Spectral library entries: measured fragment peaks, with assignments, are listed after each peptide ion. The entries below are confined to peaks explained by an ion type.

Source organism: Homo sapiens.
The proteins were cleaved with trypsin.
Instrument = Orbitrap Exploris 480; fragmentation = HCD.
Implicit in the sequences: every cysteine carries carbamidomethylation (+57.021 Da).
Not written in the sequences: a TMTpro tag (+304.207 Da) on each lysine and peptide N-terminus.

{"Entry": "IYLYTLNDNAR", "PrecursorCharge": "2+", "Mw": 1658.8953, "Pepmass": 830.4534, "peaks": {"112.087": [4, "imm R-NH3"],"136.075": [15, "imm Y"],"158.092": [11, "y1-NH3"],"175.118": [42, "y1"],"229.129": [5, "y2-NH3"],"230.076": [5, "internal-ND"],"246.155": [9, "y2"],"249.159": [4, "internal-YL-CO"],"277.154": [5, "internal-YL"],"305.213": [33, "intact tag"],"343.172": [13, "y3-NH3"],"360.198": [100, "y3"],"390.302": [41, "a1"],"418.297": [71, "b1"],"458.198": [6, "y4-NH3"],"475.224": [9, "y4"],"553.365": [6, "a2"],"572.240": [10, "y5-NH3"],"581.360": [40, "b2"],"589.267": [9, "y5"],"666.449": [6, "a3"],"694.444": [42, "b3"],"702.350": [11, "y6"],"803.397": [20, "y7"],"821.448": [5, "p-H2O²⁺"],"821.942": [6, "p-NH3²⁺"],"857.506": [28, "b4"],"940.544": [10, "b5-H2O"],"958.554": [20, "b5"],"966.461": [30, "y8"],"1071.638": [5, "b6"],"1079.545": [29, "y9"],"1225.586": [5, "y10-NH3"],"1242.608": [80, "y10"],"1300.708": [8, "b8"]}}
Posterior probability: 0.99

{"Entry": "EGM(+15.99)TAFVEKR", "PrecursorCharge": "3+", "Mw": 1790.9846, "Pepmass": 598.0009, "peaks": {"120.081": [11, "imm F"],"175.119": [24, "y1"],"304.214": [14, "y2²⁺"],"406.261": [6, "a1"],"434.256": [9, "b1"],"491.277": [5, "b2"],"527.321": [25, "y6²⁺"],"569.332": [3, "y7-NH3²⁺"],"576.668": [100, "p-CH4SO³⁺"],"577.845": [5, "y7²⁺"],"590.392": [4, "y2-NH3"],"607.420": [5, "y2"],"719.436": [7, "y3-NH3"],"746.399": [7, "b5-CH4SO"],"835.529": [4, "y4"],"893.462": [5, "b6-CH4SO"],"982.601": [5, "y5"],"1053.635": [4, "y6"],"1121.578": [5, "b8-CH4SO"],"1154.687": [4, "y7"],"1294.745": [6, "y9-CH4SO"]}}
Posterior probability: 0.99

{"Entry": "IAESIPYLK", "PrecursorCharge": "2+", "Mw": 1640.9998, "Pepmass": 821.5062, "peaks": {"136.075": [20, "imm Y"],"233.128": [4, "internal-PY-CO"],"261.123": [4, "internal-PY"],"305.214": [43, "intact tag"],"374.207": [4, "internal-IPY"],"390.303": [14, "a1"],"418.298": [41, "b1"],"451.319": [64, "y1"],"489.335": [14, "b2"],"564.403": [24, "y2"],"618.377": [21, "b3"],"677.413": [6, "a4"],"687.400": [10, "b4-H2O"],"705.409": [52, "b4"],"727.466": [4, "y3"],"790.500": [18, "a5"],"800.481": [22, "b5-H2O"],"818.492": [39, "b5"],"824.518": [100, "y4"],"937.604": [5, "y5"],"1024.634": [4, "y6"],"1078.611": [8, "b7"],"1191.689": [4, "b8"],"1224.716": [7, "y8"]}}
Posterior probability: 0.99